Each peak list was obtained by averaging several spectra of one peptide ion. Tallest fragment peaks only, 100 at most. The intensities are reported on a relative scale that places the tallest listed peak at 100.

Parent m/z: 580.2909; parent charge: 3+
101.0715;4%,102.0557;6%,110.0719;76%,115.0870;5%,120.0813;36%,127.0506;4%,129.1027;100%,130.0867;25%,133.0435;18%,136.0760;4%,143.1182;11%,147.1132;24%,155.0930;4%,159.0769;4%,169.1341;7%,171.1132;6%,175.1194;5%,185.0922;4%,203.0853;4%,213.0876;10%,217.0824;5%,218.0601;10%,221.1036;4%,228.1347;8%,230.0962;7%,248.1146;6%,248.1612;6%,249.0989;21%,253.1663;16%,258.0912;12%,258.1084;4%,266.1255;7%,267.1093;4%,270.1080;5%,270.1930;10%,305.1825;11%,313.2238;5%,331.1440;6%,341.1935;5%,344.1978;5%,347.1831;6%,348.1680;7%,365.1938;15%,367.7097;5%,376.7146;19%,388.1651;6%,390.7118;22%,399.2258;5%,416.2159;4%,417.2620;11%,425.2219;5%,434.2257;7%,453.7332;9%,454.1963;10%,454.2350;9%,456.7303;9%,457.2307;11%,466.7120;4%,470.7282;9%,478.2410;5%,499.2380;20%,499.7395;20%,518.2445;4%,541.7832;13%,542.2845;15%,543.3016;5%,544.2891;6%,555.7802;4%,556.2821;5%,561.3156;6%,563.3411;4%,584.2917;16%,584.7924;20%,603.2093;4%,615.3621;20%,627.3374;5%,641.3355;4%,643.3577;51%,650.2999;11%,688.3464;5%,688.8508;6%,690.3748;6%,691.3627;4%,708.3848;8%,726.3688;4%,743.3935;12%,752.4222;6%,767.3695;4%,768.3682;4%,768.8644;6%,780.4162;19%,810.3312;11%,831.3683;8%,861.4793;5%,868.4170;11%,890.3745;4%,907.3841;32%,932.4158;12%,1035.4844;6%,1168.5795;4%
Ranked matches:
1. QHVPVFVTD[Oxidation]EMVGHK, probability 99%
Molecular formula: C77H119N21O23S
Theoretical neutral mass: 1737.8508 Da
Explained intensity: 38%
Cleavages seen: 9 of 14
From protein: Small ribosomal subunit protein uS19 (rpsS, P0A7U3)
Position in protein: 56-70
Protein's organism: Escherichia coli
Stretches of unproven order: Q1-H2, P4-V5, D9-E10, M11-V12, G13-H14
Interpreted peaks: a1 = 101.0715; immonium E = 102.0557; immonium H = 110.0719; immonium F = 120.0813; y1-H2O = 129.1027; y1-NH3 = 130.0867; y1 = 147.1132; b2-H2O = 248.1146; b2-NH3 = 249.0989; b2 = 266.1255; y3 = 341.1935; internal PVF = 344.1978; b3-H2O = 347.1831; b3-NH3 = 348.1680; b3 = 365.1938; y8++ = 466.7120; b5-H2O = 543.3016; b5-NH3 = 544.2891; b5 = 561.3156; b10++ = 584.7924; b6-H2O = 690.3748; b6-NH3 = 691.3627; b6 = 708.3848; y7 = 831.3683; y8 = 932.4158

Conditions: The sample material stems from Escherichia coli. The technique used to fragment the peptides was HCD.